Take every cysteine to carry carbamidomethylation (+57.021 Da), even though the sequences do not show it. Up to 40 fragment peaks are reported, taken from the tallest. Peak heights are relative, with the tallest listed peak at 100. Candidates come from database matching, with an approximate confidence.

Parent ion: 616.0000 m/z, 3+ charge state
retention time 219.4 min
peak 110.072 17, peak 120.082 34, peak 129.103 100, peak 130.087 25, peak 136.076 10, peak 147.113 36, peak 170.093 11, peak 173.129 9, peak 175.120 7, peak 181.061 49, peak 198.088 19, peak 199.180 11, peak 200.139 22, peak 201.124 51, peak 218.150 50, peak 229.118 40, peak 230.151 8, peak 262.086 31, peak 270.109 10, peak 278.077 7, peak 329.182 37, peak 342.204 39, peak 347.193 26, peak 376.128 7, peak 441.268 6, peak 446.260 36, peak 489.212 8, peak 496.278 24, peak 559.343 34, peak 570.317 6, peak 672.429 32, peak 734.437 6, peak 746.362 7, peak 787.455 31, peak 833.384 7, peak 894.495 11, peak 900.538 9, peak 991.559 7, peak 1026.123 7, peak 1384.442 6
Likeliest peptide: NM[Oxidation]NITKDLLDLLVEAK (prob. 0.90)
PTMs: oxidation on M2; Mass error: -7.3 ppm; Share of listed intensity explained: 73%; Bond coverage: 12 of 15; Protein: ATP-dependent RNA helicase DDX3Y (DDX3Y, O15523); Location: 547-562; Species: Homo sapiens
Labelled peaks:
129.10 y1-H2O
130.09 y1-NH3
147.11 y1
198.09 b2-CH4SO
200.14 y2-H2O
201.12 y2-NH3
218.15 y2
229.12 internal DL
230.15 internal TK
262.09 b2
329.18 y3-H2O
342.20 internal DLL
347.19 y3
376.13 b3
441.27 internal DLLV
446.26 y4
489.21 b4
559.34 y5
672.43 y6
787.46 y7
833.38 b7
900.54 y8

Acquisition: Source species: Homo sapiens. Sample conditions: material: primary fibroblasts; treatment: untreated control; extract: nuclear protein fraction; method: LC-MS/MS Q Exactive, data-dependent, label-free. Proteolytic enzyme: trypsin. Dissociation method: HCD.